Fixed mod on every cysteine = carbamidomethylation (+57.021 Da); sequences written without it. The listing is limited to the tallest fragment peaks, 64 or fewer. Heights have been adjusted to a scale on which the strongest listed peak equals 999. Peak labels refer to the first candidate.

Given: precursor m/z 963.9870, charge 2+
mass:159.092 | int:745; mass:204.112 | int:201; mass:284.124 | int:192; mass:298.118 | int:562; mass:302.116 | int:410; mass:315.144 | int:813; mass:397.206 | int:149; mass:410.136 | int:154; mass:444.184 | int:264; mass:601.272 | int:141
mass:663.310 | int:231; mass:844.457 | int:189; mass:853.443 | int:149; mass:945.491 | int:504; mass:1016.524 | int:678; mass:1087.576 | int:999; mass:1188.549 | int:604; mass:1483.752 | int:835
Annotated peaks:
y9	844.457
y10 +T	945.491
y11 +A	1016.524
y12 +A	1087.576
y16	1483.752
b2 +WQ	315.144
b3 +E	444.184
b2-NH3	298.118
int. PAD	284.124
int. PADI	397.206
Imm-W	159.092
Candidate: WQEPADIAATADALNAAAK [0.90]
Modified residues: none
Elemental formula: C84H131N23O29
Theoretical neutral mass: 1925.9483 Da
Precursor error: +5.8 ppm
Share of listed intensity explained: 76%
Cleavages seen: 6 of 18
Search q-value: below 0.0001
From protein: Xylose isomerase (RAM_29975, A0A9R0P1F3)
Protein's organism: Amycolatopsis mediterranei

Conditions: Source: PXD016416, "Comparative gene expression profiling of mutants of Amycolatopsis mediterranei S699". The analysed material came from Amycolatopsis mediterranei S699. Sample details: material: cells. The sample was digested using trypsin. MS used: Q Exactive.